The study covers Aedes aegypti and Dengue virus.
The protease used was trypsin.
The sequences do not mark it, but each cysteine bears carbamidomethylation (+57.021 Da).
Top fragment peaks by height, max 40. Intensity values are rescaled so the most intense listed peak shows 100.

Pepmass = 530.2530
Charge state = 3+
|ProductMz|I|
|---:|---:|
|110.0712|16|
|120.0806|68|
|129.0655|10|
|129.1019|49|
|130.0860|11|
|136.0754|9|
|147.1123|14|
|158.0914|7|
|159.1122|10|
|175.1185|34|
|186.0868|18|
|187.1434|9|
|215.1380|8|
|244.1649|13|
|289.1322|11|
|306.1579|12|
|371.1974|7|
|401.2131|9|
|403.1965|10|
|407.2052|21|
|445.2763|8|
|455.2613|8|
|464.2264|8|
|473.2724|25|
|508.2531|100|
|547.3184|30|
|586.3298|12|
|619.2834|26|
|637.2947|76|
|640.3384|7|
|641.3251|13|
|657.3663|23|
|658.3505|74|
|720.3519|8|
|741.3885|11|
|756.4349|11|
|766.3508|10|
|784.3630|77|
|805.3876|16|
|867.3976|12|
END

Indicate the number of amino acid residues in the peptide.
It contains 14 residues.

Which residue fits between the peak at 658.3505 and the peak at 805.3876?
Gap of 147.0371 observed, consistent with residue mass 147.0354 for methionine (M) with oxidation.

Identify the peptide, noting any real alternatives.
KGSSIGQM[Oxidation]FETTMR
Confidence: near certain, 99%

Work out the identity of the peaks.
imm(F) at 120.0806, y(1)-NH3 at 158.0914, y(1) at 175.1185, internal-GQ at 186.0868, y(2)-NH3 at 289.1322, y(2) at 306.1579, b(8)^2 at 403.1965, y(3) at 407.2052, a(5) at 445.2763, b(5)-H2O at 455.2613, b(5) at 473.2724, y(4) at 508.2531, y(5)-H2O at 619.2834, y(5) at 637.2947, b(7)-H2O at 640.3384, b(7)-NH3 at 641.3251, b(7) at 658.3505, b(8)-CH4SO at 741.3885, y(6)-H2O at 766.3508, y(6) at 784.3630, b(8) at 805.3876, y(7)-CH4SO at 867.3976

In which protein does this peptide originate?
Genome polyprotein (A0A1S6Q9R3, Dengue virus), residues 674 to 687; it is shared, with other genes numbering 396.

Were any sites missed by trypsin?
1 left uncut: after K1.

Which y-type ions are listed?
y1, y2, y3, y4, y5 and y6.